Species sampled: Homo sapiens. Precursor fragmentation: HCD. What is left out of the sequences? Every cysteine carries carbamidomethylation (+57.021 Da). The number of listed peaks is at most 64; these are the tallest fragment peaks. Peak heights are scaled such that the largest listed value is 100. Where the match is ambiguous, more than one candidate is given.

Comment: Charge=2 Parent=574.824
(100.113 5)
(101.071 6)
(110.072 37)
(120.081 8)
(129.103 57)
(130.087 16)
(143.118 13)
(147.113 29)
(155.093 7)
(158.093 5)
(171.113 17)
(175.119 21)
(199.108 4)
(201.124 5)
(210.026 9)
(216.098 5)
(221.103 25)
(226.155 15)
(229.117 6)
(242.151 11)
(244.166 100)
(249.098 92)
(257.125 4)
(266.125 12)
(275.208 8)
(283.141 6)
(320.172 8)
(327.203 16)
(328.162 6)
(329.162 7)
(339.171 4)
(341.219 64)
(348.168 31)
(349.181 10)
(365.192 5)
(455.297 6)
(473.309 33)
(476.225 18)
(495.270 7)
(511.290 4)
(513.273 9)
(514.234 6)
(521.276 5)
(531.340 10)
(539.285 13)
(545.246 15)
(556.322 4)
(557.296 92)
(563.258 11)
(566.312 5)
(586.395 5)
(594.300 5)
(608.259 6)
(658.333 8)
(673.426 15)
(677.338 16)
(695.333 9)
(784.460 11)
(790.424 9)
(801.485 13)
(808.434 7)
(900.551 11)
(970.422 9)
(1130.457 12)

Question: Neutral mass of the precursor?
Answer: Taking the proton mass 1.00728 off the m/z and then multiplying by 2 gives 1147.633 Da.

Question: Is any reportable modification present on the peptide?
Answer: Yes, it has cyclisation to pyroglutamate on the N-terminus.

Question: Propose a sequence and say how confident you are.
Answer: [Gln->pyro-Glu]-QHVQSLPTKK - confident, 99%

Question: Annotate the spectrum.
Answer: y1 (147.113), y2 (275.208), y4 (473.309), y5 (586.395), y6 (673.426), y7 (801.485), y8 (900.551), b2 (249.098), b3 (348.168), b4 (476.225), b5 (563.258), y1-H2O (129.103), y1-NH3 (130.087), y4-H2O (455.297), y7-NH3 (784.460), b5-H2O (545.246), b6-H2O (658.333), a2 (221.103), a3 (320.172), parent-NH3^2 (566.312), internal PTK (327.203), internal HVQ (365.192), imm. Q (101.071), imm. H (110.072)

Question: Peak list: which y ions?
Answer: y1, y2, y4, y5, y6, y7 and y8.

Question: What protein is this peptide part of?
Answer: Protein transport protein Sec31A (SEC31A, O94979), residues 1097 to 1106.